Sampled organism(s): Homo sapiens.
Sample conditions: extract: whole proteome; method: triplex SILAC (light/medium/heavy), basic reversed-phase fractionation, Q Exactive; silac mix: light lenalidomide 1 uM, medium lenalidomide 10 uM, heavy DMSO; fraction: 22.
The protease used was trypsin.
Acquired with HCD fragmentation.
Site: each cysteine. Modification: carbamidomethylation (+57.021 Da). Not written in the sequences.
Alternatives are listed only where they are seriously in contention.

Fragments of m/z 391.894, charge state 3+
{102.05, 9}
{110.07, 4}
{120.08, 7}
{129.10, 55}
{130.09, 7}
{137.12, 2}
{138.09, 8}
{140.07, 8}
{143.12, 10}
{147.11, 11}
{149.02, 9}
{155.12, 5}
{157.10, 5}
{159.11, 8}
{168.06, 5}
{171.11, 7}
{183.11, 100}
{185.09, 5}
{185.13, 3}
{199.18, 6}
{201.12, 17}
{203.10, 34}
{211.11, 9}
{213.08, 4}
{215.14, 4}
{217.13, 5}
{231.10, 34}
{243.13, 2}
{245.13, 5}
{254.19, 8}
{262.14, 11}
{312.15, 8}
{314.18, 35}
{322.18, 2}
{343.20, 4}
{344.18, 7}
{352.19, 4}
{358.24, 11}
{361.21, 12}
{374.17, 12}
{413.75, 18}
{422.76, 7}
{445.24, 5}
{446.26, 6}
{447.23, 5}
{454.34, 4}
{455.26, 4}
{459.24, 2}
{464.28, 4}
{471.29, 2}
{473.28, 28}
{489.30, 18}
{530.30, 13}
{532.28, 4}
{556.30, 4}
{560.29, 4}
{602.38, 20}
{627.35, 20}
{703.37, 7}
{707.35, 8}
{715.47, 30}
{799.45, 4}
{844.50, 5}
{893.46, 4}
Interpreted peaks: 147.11 -> y1 | 262.14 -> y2 | 361.21 -> y3 | 489.30 -> y4 | 602.38 -> y5 | 715.47 -> y6 | 358.24 -> y6²⁺ | 422.76 -> y7²⁺ | 473.28 -> y8²⁺ | 129.10 -> y1-H2O | 130.09 -> y1-NH3 | 343.20 -> y3-H2O | 344.18 -> y3-NH3 | 471.29 -> y4-H2O | 413.75 -> y7-H2O²⁺ | 464.28 -> y8-H2O²⁺ | 211.11 -> b2-H2O | 312.15 -> b3-H2O | 102.05 -> a1 | 201.12 -> a2 | 454.34 -> int. LIKV
Assignment: EVTELIKVDK - 99%
Formula: C52H92N12O18; Monoisotopic mass: 1172.6653 Da; Bond coverage: 8 of 9; Order not shown by the fragments: E1-V2